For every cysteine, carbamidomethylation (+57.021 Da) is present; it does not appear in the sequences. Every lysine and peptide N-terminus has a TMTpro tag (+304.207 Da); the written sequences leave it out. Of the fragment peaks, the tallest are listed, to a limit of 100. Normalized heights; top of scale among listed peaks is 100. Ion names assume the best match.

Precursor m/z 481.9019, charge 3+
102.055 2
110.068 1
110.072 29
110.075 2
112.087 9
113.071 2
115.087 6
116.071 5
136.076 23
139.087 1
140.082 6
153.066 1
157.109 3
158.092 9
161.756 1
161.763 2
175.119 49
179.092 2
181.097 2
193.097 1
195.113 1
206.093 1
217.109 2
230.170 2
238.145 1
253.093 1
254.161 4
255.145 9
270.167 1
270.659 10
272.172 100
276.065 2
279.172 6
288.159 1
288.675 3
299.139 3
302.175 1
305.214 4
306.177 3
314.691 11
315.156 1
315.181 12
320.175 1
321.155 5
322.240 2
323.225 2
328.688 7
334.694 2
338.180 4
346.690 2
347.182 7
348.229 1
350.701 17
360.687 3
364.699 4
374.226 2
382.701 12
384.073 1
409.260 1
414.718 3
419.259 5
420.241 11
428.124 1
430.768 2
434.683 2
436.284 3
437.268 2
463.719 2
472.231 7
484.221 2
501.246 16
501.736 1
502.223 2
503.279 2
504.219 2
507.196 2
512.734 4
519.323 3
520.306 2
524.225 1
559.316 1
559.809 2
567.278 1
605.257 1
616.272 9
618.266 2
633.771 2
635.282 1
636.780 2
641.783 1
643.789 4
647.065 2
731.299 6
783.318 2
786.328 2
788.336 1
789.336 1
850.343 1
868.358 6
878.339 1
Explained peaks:
Imm-H	110.072
Imm-R-NH3	112.087
Imm-Y	136.076
y(1)-H2O	157.109
y(1)-NH3	158.092
y(1)	175.119
b(2)++	288.675
whole tag	305.214
y(2)-NH3	321.155
y(2)	338.180
b(4)++	414.718
b(1)	420.241
y(6)++	434.683
b(5)-NH3++	463.719
b(5)++	472.231
y(3)-NH3	484.221
y(3)	501.246
y(7)-NH3++	504.219
y(7)++	512.734
RHDD internal	524.225
b(2)-NH3	559.316
y(4)	616.272
y(5)	731.299
y(6)-H2O	850.343
y(6)	868.358
Sequences that fit: {"DRHDDYYR": "very high, 99%"}
PTMs: only the fixed ones
Error: -1.7 ppm
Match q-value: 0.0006
Source protein: Cleavage and polyadenylation specificity factor subunit 6 (CPSF6, Q16630)
Residues: 515-522
Organism: Homo sapiens
Stretches of unproven order: none

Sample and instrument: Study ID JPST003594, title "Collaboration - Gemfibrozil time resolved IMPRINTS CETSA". Material from Homo sapiens was analysed. PC3 cells treated with gemfibrozil or DMSO, heat-challenged at several temperatures, soluble proteins digested, TMT16 labelled and pooled per temperature, fractionated offline, analysed on a Q Exactive. Sample conditions: strain: PC3; fraction: 18. Protein cleavage by trypsin. Instrument: Q Exactive; fragmentation: HCD.